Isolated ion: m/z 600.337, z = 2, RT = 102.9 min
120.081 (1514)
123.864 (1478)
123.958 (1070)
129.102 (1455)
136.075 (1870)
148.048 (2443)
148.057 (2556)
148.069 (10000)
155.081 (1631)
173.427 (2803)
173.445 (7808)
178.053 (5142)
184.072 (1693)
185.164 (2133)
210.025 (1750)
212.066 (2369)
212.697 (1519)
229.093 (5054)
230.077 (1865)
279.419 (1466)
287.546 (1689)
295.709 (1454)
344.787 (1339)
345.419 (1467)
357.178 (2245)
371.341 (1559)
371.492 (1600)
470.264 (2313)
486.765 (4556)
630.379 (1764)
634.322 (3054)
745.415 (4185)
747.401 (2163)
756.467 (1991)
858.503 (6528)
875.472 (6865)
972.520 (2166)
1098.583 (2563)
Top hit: NNLLDIQLEK
Estimated confidence: probable
Modified residues: none | Calculated monoisotopic mass: 1198.6558 Da | Matched intensity: 20% | Bond coverage: 4 of 9 | Source protein: Coiled-coil domain containing 152 (Ccdc152, E9PX14) | Position in protein: 38-47 | Organism: Mus musculus | Observed mass: 1198.659 Da | Residues whose order the peaks leave open: I6-K10
Annotation:
120.081 (1514) ?
123.864 (1478) ?
123.958 (1070) ?
129.102 (1455) y1-H2O
136.075 (1870) ?
148.048 (2443) ?
148.057 (2556) ?
148.069 (10000) ?
155.081 (1631) ?
173.427 (2803) ?
173.445 (7808) ?
178.053 (5142) ?
184.072 (1693) ?
185.164 (2133) ?
210.025 (1750) ?
212.066 (2369) b2-NH3
212.697 (1519) ?
229.093 (5054) b2
230.077 (1865) ?
279.419 (1466) ?
287.546 (1689) ?
295.709 (1454) ?
344.787 (1339) ?
345.419 (1467) ?
357.178 (2245) ?
371.341 (1559) ?
371.492 (1600) ?
470.264 (2313) ?
486.765 (4556) ?
630.379 (1764) y5
634.322 (3054) ?
745.415 (4185) y6
747.401 (2163) ?
756.467 (1991) ?
858.503 (6528) y7
875.472 (6865) ?
972.520 (2166) ?
1098.583 (2563) ?

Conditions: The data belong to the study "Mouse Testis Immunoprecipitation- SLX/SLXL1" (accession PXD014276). This one is from Mus musculus. The sample: material: testis lysate; treatment: SLX/SLXL1 antibody immunoprecipitation. Proteins were digested with trypsin. Fragmentation: HCD.